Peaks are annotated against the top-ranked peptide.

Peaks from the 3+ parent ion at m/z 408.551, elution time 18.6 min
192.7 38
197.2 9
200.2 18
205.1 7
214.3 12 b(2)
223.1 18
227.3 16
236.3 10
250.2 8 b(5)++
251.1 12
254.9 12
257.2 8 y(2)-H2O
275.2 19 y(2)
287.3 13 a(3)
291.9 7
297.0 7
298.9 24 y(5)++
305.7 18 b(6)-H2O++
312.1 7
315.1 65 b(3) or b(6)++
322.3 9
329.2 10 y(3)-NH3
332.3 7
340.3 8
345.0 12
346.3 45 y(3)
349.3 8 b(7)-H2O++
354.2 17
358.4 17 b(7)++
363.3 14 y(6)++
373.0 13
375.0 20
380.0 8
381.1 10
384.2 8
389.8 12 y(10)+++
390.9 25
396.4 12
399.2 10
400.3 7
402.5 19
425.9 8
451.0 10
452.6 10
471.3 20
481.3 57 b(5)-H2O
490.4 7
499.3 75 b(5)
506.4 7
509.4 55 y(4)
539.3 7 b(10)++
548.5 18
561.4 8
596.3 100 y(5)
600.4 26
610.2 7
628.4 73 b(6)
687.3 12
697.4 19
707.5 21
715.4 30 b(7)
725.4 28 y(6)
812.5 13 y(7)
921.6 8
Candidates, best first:
#1 GRTPSESYAKK	0.99
Molecular formula: C52H86N16O18
Calculated monoisotopic mass: 1222.6306 Da
Explained intensity: 57%
Bond coverage: 9 of 10
Neutral mass: 1222.631 Da
Residues whose order the peaks leave open: T3-P4

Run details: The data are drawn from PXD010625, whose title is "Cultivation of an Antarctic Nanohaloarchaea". Experimental condition: run type: fraction series; organism: Candidatus Nanohaloarchaeum antarcticus with Halorubrum lacusprofundi (enrichment co-culture); material: cells (whole cell protein extract); extract: SDS-PAGE gel slice, in-gel trypsin digest; fraction: gel slice 52-95 kDa. Proteins were digested with trypsin. Instrument: Orbitrap Fusion Lumos. Fragments were measured at unit resolution, so match them within 0.5 m/z.